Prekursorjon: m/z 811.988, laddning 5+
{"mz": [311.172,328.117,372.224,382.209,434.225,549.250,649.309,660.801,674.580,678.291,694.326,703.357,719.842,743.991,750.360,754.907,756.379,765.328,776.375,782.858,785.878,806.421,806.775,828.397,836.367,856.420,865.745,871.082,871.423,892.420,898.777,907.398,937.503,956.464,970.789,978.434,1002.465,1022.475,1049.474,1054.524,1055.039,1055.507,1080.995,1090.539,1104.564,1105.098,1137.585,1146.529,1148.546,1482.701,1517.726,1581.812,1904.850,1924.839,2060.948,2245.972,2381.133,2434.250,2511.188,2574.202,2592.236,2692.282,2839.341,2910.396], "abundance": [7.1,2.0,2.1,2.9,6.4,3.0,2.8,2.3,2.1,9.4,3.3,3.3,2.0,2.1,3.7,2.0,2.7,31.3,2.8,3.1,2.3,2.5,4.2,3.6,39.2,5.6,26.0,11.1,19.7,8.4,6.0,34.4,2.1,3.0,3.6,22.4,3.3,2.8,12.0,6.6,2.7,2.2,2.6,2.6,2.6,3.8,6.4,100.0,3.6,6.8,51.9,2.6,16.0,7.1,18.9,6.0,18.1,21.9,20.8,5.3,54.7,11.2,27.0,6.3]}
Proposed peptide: KEEAATTVVHATEDSVDKPVASDETVEAPAAAASEDSEAK, 90%
Mods: none | Elemental formula: C168H271N45O71 | Calculated mass: 4054.8979 Da | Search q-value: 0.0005 | Source protein: PWWP domain-containing protein (BJF96_g2066, A0AA44WND2) | Residues: 19-58 | Protein's organism: Verticillium dahliae
Peak annotations: 311.172 -> int. APAA | 382.209 -> int. PAAAA | 434.225 -> y4 | 549.250 -> y5 | 678.291 -> y6 | 703.357 -> b20 3+ | 765.328 -> y7 | 776.375 -> b15-H2O 2+ | 836.367 -> y8 | 871.082 -> b25 3+ | 871.423 -> b25 3+ 13C | 892.420 -> b17 2+ | 907.398 -> y9 | 956.464 -> b18 2+ | 970.789 -> b28 3+ | 978.434 -> y10 | 1049.474 -> y11 | 1054.524 -> b20 2+ | 1137.585 -> b11 | 1146.529 -> y12 | 1482.701 -> b14 | 2381.133 -> b23 | 2574.202 -> y26 | 2692.282 -> b26-H2O | 2839.341 -> b27 | 2910.396 -> b28

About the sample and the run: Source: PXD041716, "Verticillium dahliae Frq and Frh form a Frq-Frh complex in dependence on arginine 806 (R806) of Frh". The sample was taken from Verticillium dahliae JR2. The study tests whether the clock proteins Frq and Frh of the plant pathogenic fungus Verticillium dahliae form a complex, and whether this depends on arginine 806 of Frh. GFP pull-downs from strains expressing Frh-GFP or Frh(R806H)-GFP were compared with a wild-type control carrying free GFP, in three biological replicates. Recorded for this sample: strain: JR2; material: mycelium; medium: simulated xylem medium; time: 2 days; extract: GFP pull-down eluate. Proteolysis: trypsin. What were the spectra measured on? Q Exactive HF. Multiply charged fragments may be listed at their singly charged m/z, since the data were charge-deconvoluted.